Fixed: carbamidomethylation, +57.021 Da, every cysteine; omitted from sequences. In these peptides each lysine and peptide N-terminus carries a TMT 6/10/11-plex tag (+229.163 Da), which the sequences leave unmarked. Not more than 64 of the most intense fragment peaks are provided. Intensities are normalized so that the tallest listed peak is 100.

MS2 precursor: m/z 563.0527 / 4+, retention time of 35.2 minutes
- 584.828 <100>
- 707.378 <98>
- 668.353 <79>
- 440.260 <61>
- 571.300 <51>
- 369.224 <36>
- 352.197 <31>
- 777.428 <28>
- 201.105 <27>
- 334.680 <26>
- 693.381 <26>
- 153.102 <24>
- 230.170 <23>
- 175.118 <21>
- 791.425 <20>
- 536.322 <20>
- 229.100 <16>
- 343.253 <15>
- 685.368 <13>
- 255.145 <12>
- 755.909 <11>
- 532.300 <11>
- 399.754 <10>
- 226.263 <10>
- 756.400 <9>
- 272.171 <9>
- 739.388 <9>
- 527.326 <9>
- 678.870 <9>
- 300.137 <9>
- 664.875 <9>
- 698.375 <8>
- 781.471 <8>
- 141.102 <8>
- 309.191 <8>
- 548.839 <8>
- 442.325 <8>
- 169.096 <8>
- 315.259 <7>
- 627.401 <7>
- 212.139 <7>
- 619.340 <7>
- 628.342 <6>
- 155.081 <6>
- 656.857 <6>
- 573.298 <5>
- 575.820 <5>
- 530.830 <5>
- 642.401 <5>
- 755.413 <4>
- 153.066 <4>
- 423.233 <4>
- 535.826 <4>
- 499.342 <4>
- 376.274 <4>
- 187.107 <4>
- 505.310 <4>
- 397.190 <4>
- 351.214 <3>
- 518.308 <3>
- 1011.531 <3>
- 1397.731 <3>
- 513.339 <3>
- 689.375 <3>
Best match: IVAERPGTN[Deamidated]STGPAPMAPPR, probability 95%
Explained intensity: 76%
Organism: Homo sapiens
Observed mass: 2248.182 Da
Order not fixed by the main ion series: A3-E4, P6-N9
Ions assigned: 584.828 b9++, 707.378 b12++, 668.353 y6, 440.260 y4, 571.300 y5, 369.224 y3, 352.197 y3-NH3, 201.105 int. PM-CO, 334.680 y6++, 230.170 intact tag, 175.118 y1, 791.425 b14++, 229.100 int. PM, 343.253 b1, 255.145 y2-NH3, 755.909 b13++, 399.754 b5++, 272.171 y2, 739.388 y7, 678.870 b11++, 300.137 int. APM, 698.375 b12-H2O++, 781.471 b5-NH3, 141.102 int. PA-CO, 442.325 b2, 169.096 int. PA, 315.259 a1, 619.340 b10-H2O++, 628.342 b10++, 155.081 int. PG, 575.820 b9-H2O++, 642.401 b4, 423.233 y4-NH3, 397.190 int. PAPM, 351.214 y3-H2O, 518.308 b8-H2O++

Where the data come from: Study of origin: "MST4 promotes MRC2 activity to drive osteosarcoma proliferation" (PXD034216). Sample origin: Homo sapiens. The sample: strain: SaOS-2; material: osteosarcoma cells; tmt mix: MST4 overexpression and empty vector control, three replicates each. enzyme=trypsin. MS instrument: Orbitrap Fusion | fragmentation: HCD.